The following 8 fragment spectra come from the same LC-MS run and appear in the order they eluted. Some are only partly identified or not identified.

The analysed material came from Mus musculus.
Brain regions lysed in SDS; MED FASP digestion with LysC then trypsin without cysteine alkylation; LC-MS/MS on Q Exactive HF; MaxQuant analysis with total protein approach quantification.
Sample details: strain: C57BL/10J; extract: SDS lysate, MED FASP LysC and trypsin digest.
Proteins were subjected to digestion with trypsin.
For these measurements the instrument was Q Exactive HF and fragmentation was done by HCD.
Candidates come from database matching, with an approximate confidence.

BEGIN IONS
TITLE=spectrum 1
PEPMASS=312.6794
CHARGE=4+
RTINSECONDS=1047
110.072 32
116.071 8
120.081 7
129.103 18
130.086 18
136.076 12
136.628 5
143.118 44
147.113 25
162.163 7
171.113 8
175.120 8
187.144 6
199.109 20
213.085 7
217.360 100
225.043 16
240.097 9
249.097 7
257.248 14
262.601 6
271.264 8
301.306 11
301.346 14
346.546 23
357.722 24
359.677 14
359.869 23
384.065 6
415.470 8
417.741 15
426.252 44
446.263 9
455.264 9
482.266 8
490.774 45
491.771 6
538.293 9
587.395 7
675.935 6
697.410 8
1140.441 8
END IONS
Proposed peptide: AVPEHAARLQR
P(correct): 0.99
Runners-up: nothing close
Interpreted peaks:
110.072,immonium H
143.118,a2
171.113,b2
175.120,y1
357.722,y6²⁺
359.869,y9³⁺
417.741,y7-NH3²⁺
426.252,y7²⁺
490.774,y8²⁺
697.410,y6-NH3

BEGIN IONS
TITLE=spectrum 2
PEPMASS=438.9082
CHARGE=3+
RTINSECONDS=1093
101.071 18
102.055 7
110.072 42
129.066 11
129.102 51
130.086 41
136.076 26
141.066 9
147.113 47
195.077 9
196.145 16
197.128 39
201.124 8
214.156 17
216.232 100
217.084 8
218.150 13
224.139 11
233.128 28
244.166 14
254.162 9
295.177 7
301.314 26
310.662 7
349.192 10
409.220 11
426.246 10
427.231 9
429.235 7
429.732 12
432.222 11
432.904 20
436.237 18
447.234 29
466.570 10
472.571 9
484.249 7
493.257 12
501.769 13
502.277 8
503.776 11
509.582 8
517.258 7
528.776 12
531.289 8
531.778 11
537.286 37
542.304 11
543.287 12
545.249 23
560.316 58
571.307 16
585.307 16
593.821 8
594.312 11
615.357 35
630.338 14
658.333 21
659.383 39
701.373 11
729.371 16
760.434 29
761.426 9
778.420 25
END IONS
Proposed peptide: QLANQTVGRAEK
P(correct): 0.98
Runners-up: nothing close
Interpreted peaks:
101.071,a1
102.055,immonium E
129.102,y1-H2O
130.086,y1-NH3
147.113,y1
214.156,a2
224.139,b2-H2O
295.177,b3-H2O
409.220,b4-H2O
427.231,b4
432.904,p-H2O³⁺
436.237,y8-NH3²⁺
493.257,y9-NH3²⁺
501.769,y9²⁺
528.776,y10-NH3²⁺
537.286,y10²⁺
542.304,y5-H2O
543.287,y5-NH3
560.316,y5
593.821,y11²⁺
659.383,y6
760.434,y7

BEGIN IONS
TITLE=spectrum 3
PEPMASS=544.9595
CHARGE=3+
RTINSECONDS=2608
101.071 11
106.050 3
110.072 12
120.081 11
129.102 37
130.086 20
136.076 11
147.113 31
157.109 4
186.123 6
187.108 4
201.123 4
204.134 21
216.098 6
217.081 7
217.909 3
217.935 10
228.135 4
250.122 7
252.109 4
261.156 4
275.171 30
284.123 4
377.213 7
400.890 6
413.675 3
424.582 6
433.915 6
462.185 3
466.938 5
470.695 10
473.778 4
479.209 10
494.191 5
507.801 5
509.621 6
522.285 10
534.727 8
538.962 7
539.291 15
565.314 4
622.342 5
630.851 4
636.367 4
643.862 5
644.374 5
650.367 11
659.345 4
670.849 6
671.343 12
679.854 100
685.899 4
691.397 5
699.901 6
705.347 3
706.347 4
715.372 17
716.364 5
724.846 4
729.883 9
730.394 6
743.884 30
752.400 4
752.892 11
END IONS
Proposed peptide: RGALSSSLRDLSDAGK
P(correct): 0.90
Runners-up: nothing close
Interpreted peaks:
129.102,y1-H2O
130.086,y1-NH3
147.113,y1
186.123,y2-H2O
187.108,y2-NH3
201.123,int LS
204.134,y2
275.171,y3
522.285,b10²⁺
538.962,p-H2O³⁺
622.342,b12²⁺
659.345,b7
670.849,b13-H2O²⁺
671.343,b13-NH3²⁺
679.854,b13²⁺
705.347,y7
715.372,b14²⁺
729.883,y15-H2O²⁺
743.884,b15²⁺

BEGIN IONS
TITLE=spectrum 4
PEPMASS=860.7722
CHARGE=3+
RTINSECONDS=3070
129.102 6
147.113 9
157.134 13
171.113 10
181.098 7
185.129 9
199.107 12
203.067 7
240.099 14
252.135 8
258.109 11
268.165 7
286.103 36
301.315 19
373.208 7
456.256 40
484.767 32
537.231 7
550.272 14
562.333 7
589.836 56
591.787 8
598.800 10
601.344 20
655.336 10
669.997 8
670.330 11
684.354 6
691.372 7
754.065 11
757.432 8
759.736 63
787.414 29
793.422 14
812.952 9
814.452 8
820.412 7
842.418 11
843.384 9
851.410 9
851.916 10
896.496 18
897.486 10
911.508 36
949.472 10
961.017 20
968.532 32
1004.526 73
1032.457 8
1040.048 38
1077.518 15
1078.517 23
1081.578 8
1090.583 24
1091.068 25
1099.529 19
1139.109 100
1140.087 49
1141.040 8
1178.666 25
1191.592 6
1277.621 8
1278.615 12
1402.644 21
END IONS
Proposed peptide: DSTPTASESQRLEPLGPGGVSGRPGK
P(correct): 0.99
Runners-up: nothing close
Interpreted peaks:
129.102,y1-H2O
147.113,y1
171.113,int LG
181.098,int TP-H2O
199.107,int TP
203.067,b2
268.165,int PLG
286.103,b3-H2O
456.256,y10²⁺
484.767,y11²⁺
589.836,y13²⁺
601.344,y6
757.432,y8
759.736,y23³⁺
793.422,y24³⁺
814.452,y9
896.496,y18²⁺
911.508,y10
961.017,y19²⁺
968.532,y11
1004.526,y20²⁺
1040.048,y21²⁺
1081.578,y22-H2O²⁺
1090.583,y22²⁺
1139.109,y23²⁺
1178.666,y13
1402.644,b13

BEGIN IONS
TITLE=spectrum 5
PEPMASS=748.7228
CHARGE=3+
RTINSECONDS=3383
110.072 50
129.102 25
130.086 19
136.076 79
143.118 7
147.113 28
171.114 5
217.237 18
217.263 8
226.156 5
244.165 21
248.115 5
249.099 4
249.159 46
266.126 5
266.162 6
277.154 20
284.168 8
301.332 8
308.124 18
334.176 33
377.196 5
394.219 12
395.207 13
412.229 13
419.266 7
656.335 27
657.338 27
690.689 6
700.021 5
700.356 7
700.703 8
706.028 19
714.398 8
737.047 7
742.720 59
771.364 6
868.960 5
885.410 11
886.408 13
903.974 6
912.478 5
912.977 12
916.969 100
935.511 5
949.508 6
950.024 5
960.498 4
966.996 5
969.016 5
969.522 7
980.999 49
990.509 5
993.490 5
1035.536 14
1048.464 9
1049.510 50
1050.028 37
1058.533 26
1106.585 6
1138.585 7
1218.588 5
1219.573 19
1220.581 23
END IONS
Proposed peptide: SGYLSSERLIPQRVMDQHK
P(correct): 0.90
Runners-up: nothing close
Interpreted peaks:
110.072,immonium H
129.102,y1-H2O
130.086,y1-NH3
136.076,immonium Y
147.113,y1
266.126,int QH
266.162,y2-H2O
284.168,y2
308.124,b3
394.219,y3-H2O
395.207,y3-NH3
412.229,y3
657.338,b12-H2O²⁺
700.703,y17³⁺
742.720,p-H2O³⁺
868.960,y14²⁺
903.974,y15-NH3²⁺
912.478,y15²⁺
912.977,y15²⁺ isotope
916.969,b16²⁺
960.498,y16-NH3²⁺
969.016,y16²⁺
969.522,y16²⁺ isotope
980.999,b17²⁺
993.490,b9
1049.510,b18²⁺
1106.585,b10
1138.585,y9
Apparently also in the isolation window: YLGLYNDPNSNPK/2 at m/z 747.86, with y2 244.165, b2 277.154, b3 334.176, y6 656.335, y7 771.364, y9 1048.464

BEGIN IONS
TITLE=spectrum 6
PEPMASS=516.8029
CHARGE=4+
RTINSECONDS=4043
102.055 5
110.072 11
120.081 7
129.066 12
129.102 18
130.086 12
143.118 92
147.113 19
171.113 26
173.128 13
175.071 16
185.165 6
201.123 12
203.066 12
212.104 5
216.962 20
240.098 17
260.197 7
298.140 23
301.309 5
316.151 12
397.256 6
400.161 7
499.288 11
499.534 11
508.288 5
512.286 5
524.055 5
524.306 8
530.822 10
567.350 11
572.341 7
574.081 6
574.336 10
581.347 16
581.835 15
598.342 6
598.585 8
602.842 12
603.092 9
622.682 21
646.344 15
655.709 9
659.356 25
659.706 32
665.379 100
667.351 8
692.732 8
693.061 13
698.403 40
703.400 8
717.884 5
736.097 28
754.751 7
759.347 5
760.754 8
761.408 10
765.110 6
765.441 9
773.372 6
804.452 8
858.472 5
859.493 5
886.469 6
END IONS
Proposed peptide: RPPVLRAGVNTVTTLVENK
P(correct): 0.90
Runners-up: nothing close
Interpreted peaks:
102.055,immonium E
129.102,y1-H2O
130.086,y1-NH3
147.113,y1
530.822,b10²⁺
572.341,b11-H2O²⁺
581.347,b11²⁺
703.400,y6
804.452,y7

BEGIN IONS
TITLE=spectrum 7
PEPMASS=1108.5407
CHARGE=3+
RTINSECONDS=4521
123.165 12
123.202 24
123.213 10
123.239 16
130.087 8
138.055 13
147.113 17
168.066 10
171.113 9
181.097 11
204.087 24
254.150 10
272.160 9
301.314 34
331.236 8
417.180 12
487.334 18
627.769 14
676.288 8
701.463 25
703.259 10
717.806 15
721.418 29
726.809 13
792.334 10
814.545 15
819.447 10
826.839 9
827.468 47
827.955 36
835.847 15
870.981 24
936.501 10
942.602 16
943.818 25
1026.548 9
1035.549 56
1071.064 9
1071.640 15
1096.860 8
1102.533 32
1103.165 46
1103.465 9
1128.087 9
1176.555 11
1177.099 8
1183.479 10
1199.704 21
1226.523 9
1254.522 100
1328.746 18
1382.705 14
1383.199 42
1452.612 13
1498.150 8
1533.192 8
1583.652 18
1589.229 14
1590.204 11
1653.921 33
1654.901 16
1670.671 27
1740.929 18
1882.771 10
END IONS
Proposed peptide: YSEDSRETTGGAPTMSPDLEQEQLTIRAIK
P(correct): 0.99
Runners-up: nothing close
Interpreted peaks:
130.087,y1-NH3
147.113,y1
331.236,y3
417.180,int PTMS
487.334,y4
627.769,b12²⁺
676.288,b13²⁺
701.463,y6
717.806,b14-H2O²⁺
721.418,y12²⁺
726.809,b14²⁺
792.334,b15²⁺
814.545,y7
826.839,b16-H2O²⁺
827.468,y14²⁺
835.847,b16²⁺
870.981,y15²⁺
936.501,y16²⁺
942.602,y8
1026.548,y18-H2O²⁺
1035.549,y18²⁺
1071.064,y19²⁺
1071.640,y9
1102.533,p-H2O³⁺
1128.087,y21²⁺
1183.479,b11
1199.704,y10
1226.523,a12
1254.522,b12
1328.746,y11
1452.612,b14
1583.652,b15
1589.229,b29²⁺
1653.921,y14
1670.671,b16
1740.929,y15
1882.771,b18

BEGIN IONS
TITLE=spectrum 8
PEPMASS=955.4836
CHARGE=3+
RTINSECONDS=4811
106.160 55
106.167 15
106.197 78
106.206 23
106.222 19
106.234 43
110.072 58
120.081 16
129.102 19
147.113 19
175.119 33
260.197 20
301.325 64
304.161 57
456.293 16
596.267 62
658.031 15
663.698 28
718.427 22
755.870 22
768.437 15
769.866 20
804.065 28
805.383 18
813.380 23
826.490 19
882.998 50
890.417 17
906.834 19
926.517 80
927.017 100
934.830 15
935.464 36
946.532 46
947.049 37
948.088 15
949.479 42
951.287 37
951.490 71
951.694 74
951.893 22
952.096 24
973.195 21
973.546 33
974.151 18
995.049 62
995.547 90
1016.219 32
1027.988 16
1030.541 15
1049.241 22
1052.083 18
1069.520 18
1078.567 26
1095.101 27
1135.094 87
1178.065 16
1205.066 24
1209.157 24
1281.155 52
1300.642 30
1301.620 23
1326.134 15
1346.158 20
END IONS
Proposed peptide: VLSRPNAQELPSMYQRLGLDYEER
P(correct): 0.60
Runners-up: anything else 0.40
Interpreted peaks:
175.119,y1
304.161,y2
456.293,b4
596.267,y4
935.464,y15²⁺
949.479,p-H2O³⁺
1135.094,b20²⁺
1205.066,y20²⁺
1281.155,b22²⁺